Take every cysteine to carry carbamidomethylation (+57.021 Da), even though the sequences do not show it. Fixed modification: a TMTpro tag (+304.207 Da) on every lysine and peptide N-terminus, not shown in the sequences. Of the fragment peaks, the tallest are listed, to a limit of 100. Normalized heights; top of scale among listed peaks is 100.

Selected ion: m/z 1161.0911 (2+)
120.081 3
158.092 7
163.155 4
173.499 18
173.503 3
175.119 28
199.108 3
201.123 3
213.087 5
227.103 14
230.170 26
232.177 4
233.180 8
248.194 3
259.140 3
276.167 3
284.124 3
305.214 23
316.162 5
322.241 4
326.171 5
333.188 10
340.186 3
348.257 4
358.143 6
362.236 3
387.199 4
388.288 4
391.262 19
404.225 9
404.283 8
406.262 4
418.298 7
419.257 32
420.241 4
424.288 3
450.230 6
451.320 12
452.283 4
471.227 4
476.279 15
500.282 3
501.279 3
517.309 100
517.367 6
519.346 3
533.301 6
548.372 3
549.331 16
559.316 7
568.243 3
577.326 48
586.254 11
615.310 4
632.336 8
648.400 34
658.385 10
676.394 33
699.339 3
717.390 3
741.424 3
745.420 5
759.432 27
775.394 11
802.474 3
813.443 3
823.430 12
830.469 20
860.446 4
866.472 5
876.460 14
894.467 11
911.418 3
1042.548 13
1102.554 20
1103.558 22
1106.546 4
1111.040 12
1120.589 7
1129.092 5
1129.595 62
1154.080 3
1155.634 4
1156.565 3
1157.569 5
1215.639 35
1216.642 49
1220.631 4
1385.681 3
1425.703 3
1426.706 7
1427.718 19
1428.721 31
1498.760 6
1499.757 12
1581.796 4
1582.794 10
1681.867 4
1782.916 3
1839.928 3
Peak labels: 158.092 is y1-NH3, 175.119 is y1, 199.108 is int(PE-CO), 201.123 is int(TV), 213.087 is int(PD), 227.103 is int(PE), 259.140 is y2-NH3, 276.167 is y2, 284.124 is int(APD), 305.214 is whole tag, 316.162 is y3-NH3, 326.171 is int(PDL), 333.188 is y3, 340.186 is int(LPE), 358.143 is int(PEM), 387.199 is y4-NH3, 391.262 is a1, 404.225 is y4, 419.257 is b1, 471.227 is int(LPEM), 476.279 is b2, 500.282 is y5-NH3, 517.309 is y5, 549.331 is a3, 559.316 is b3-H2O, 577.326 is b3, 586.254 is int(PEMLD), 615.310 is y6-NH3, 632.336 is y6, 648.400 is a4, 658.385 is b4-H2O, 676.394 is b4, 699.339 is int(PEMLDL), 745.420 is y7, 759.432 is b5-CH4SO, 823.430 is b5, 830.469 is b6-CH4SO, 866.472 is a6, 876.460 is y8, 894.467 is b6, 1042.548 is b8-CH4SO, 1102.554 is y10, 1103.558 is y10 13C, 1106.546 is b8, 1129.092 is prec-CH4SO++, 1155.634 is b9-CH4SO, 1215.639 is y11, 1216.642 is y11 13C, 1427.718 is y13, 1428.721 is y13 13C, 1498.760 is y14, 1581.796 is y15-CH4SO
Interpretation: NGTVM(ox)APDLPEMLDLAGTR
Assignment confidence: 99%
Not ruled out: none close
Elemental formula: C92[13C]7H166N24[15N]2O33S2 | Precursor mass error: -2.2 ppm | Matched intensity: 71% | Bonds covered: 16 of 18 | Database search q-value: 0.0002 | Protein: Microtubule-associated protein 2 (Map2, P15146) | Protein positions: 802-820 | Taxon: Rattus norvegicus | Neutral mass: 2320.168 Da | Residues the ladder does not order: P7-D8, P10-E11

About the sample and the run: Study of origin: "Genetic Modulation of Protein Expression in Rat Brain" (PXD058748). Derived from Rattus norvegicus. Conditions of this sample: material: whole brain. Enzymatic digestion was performed using trypsin. MS/MS on Orbitrap Fusion, fragmentation by HCD.